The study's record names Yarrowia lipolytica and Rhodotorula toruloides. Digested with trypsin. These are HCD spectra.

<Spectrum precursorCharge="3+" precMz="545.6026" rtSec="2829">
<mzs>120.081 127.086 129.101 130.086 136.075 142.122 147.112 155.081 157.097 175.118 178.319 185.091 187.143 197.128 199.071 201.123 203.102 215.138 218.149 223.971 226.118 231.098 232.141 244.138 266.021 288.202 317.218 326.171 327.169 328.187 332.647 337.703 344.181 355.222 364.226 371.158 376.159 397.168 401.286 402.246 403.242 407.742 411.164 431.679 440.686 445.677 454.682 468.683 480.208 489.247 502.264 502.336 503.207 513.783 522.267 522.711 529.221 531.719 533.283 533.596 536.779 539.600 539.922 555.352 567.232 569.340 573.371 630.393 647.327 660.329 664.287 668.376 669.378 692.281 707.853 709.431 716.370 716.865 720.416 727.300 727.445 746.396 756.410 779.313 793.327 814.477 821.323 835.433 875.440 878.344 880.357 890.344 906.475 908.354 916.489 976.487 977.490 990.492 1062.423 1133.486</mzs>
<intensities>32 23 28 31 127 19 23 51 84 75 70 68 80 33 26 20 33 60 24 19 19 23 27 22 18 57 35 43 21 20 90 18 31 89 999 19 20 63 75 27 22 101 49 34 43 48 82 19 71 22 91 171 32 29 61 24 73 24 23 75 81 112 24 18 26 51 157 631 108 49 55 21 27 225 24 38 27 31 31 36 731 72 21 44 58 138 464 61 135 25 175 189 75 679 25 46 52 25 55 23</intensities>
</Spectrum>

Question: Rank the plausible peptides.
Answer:
1. SRGC[Nethylmaleimide]YESPGATILR (confidence 99%)

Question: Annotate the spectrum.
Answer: 127.09 = internal-PG-CO; 136.08 = imm(Y); 155.08 = internal-PG; 157.10 = internal-SP-CO; 175.12 = y1; 185.09 = internal-SP; 226.12 = internal-PGA; 244.14 = b2; 288.20 = y2; 355.22 = y7-H2O++; 364.23 = y7++; 371.16 = internal-ESPG; 401.29 = y3; 407.74 = y8++; 411.16 = b6++; 445.68 = b7-H2O++; 454.68 = b7++; 502.34 = y4; 503.21 = b8++; 522.71 = b9-H2O++; 529.22 = b4; 531.72 = b9++; 539.60 = parent-H2O+++; 539.92 = parent-NH3+++; 567.23 = b10++; 573.37 = y5; 630.39 = y6; 664.29 = a5; 692.28 = b5; 709.43 = y7-H2O; 727.45 = y7; 793.33 = a6; 814.48 = y8; 821.32 = b6; 880.36 = a7; 890.34 = b7-H2O; 908.35 = b7; 1062.42 = b9
Further peaks fit a co-eluting peptide: LTEVNMGLGR (2+, m/z 545.29): 215.14 = b2; 232.14 = y2; 344.18 = b3; 402.25 = y4; 533.28 = y5; 647.33 = y6; 746.40 = y7; 875.44 = y8; 976.49 = y9